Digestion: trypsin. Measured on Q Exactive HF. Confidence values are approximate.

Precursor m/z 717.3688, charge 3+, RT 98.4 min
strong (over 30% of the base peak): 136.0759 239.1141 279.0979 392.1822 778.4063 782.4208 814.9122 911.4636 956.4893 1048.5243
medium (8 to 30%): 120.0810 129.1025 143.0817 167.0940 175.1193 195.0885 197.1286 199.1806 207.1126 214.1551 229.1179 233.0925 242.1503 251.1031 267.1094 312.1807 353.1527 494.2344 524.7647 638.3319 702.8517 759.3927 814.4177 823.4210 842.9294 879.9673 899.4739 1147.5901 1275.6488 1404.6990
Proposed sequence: YDLLQIEGAVHEPTFVYR
How sure: confident
Precursor error: +0.1 ppm; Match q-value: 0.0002; Order taken from the database: Y1-D2, G8-A9, P13-Y17
Peak labels: 120.08 [imm. F] | 136.08 [imm. Y] | 175.12 [y1] | 214.16 [internal-LQ-CO] | 229.12 [internal-DL] | 239.11 [internal-HE-CO] | 242.15 [internal-LQ] | 251.10 [a2] | 267.11 [internal-HE] | 279.10 [b2] | 392.18 [b3] | 524.76 [y8++] | 638.33 [y11++] | 702.85 [y12++] | 759.39 [y13++] | 782.42 [y6] | 814.42 [y14-H2O++] | 814.91 [y14-NH3++] | 823.42 [y14++] | 879.97 [y15++] | 911.46 [y7] | 1048.52 [y8] | 1147.59 [y9] | 1275.65 [y11] | 1404.70 [y12]